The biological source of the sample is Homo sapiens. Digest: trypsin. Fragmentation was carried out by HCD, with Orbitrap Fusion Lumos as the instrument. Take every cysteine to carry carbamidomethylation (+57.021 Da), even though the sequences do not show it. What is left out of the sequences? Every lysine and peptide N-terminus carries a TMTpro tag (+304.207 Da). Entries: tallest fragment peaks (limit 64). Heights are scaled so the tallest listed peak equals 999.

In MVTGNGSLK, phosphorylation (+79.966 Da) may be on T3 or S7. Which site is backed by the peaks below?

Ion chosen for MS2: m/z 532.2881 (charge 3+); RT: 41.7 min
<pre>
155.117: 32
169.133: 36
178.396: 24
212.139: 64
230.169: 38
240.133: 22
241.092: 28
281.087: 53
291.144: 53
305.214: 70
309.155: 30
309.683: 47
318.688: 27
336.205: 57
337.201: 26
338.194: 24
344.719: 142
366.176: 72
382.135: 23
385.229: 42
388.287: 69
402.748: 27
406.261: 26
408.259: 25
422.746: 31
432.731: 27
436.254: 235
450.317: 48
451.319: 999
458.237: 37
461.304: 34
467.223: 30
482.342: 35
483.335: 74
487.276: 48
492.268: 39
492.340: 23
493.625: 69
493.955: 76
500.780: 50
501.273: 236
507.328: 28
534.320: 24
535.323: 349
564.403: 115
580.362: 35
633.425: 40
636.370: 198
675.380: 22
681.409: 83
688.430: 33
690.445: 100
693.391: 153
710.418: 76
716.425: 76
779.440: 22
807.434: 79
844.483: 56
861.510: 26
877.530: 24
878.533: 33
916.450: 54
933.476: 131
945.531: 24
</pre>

Localization to S7 is in line with b3 at 636.370, b4 at 693.391 and b5 at 807.434; localization to T3 is not. Site assignment: S7 (MVTGNGS(ph)LK).

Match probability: 0.99
Explained peaks:
| m/z | ion |
|---|---|
| 281.087 | int. S(ph)L |
| 305.214 | intact tag |
| 402.748 | y5-H3PO4²⁺ |
| 408.259 | a1 |
| 436.254 | b1 |
| 451.319 | y1 |
| 507.328 | a2 |
| 535.323 | b2 |
| 564.403 | y2 |
| 633.425 | y3-H3PO4 |
| 636.370 | b3 |
| 675.380 | b4-H2O |
| 690.445 | y4-H3PO4 |
| 693.391 | b4 |
| 779.440 | a5 |
| 807.434 | b5 |
| 861.510 | y6-H3PO4 |
| 933.476 | b7-H3PO4 |